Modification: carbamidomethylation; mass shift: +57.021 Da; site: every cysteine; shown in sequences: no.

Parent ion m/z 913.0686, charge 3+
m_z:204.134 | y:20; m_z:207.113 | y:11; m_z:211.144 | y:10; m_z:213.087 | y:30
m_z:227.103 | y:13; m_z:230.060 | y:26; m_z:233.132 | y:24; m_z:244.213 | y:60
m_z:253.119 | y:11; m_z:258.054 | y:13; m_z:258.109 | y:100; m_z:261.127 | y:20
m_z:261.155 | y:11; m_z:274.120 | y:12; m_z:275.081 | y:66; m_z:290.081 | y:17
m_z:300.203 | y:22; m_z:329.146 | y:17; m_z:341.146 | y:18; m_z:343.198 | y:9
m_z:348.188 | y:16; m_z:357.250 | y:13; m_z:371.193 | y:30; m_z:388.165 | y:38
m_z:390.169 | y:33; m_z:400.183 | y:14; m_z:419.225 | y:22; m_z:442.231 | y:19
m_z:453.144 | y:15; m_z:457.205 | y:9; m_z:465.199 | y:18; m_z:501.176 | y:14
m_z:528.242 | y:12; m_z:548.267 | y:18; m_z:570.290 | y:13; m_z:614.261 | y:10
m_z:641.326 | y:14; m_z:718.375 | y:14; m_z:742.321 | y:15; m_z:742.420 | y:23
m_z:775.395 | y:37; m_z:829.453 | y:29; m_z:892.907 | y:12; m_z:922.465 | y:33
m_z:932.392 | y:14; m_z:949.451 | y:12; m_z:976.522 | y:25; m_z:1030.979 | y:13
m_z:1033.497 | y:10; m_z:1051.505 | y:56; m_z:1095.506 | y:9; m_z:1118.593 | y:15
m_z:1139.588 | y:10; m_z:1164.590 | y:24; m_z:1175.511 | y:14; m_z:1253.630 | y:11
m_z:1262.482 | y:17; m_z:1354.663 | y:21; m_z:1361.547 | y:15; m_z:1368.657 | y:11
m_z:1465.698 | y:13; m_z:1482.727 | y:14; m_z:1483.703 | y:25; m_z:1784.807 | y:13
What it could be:
* CNLCEYLSDVDDNYFSPLRGDGK (prob. 0.99)
Molecular formula: C116H173N31O42S2
Precursor mass error: +1.6 ppm
Share of listed intensity explained: 25%
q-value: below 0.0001
Protein: Protein transport protein Sec24, putative (EHI_048310, A0A8U0WPL7)
Protein positions: 224-246
Taxon: Entamoeba histolytica
Neutral mass: 2736.184 Da
Fragment ions: 204.134 y2+; 258.054 b2-NH3+; 275.081 b2+; 388.165 b3+; 453.144 internal-CEY; 742.420 y7+; 829.453 y8+; 892.907 y16++; 949.451 y17++; 976.522 y9+; 1030.979 y18++; 1095.506 y19++; 1139.588 y10+; 1175.511 y20++; 1253.630 y11+; 1368.657 y12+; 1784.807 y16+

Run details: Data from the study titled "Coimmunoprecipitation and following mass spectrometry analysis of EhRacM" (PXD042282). The biological source of the sample is Entamoeba histolytica HM-1:IMSS. The sample: strain: HM-1:IMSS; material: trophozoites; genotype: empty vector (pEhEx-HA mock); treatment: DSP crosslinking; medium: BIS medium; extract: anti-HA co-immunoprecipitation eluate. Protease: trypsin. The peptides were measured on Orbitrap Fusion Lumos.